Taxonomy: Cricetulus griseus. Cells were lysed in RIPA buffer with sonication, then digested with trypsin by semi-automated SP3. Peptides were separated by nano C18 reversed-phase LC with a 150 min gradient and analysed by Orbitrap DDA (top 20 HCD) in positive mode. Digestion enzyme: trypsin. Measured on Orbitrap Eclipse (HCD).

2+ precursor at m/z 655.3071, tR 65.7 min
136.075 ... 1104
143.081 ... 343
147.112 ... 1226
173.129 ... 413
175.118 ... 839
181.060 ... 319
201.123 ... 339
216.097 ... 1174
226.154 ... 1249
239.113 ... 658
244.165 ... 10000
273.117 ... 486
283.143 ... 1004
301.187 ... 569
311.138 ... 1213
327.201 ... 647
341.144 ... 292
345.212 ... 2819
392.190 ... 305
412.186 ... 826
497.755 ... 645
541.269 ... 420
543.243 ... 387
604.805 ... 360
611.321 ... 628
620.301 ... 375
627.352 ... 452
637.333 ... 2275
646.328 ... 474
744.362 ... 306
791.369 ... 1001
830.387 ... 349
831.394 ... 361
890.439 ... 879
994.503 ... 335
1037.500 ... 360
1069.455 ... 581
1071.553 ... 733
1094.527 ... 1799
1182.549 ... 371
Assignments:
175.118	y1+ +R
791.369	y6+
890.439	y7+ +V
1037.500	y8+ +F
1094.527	y9+ +G
216.097	b2+ +SQ
273.117	b3+ +G
Hits:
#1 SQGFVNEEMIR 99%
Elemental formula: C55H88N16O19S; Calculated monoisotopic mass: 1308.6132 Da; Precursor error: -10.4 ppm; Neutral mass: 1308.600 Da; Cleavage: one end was not made by the enzyme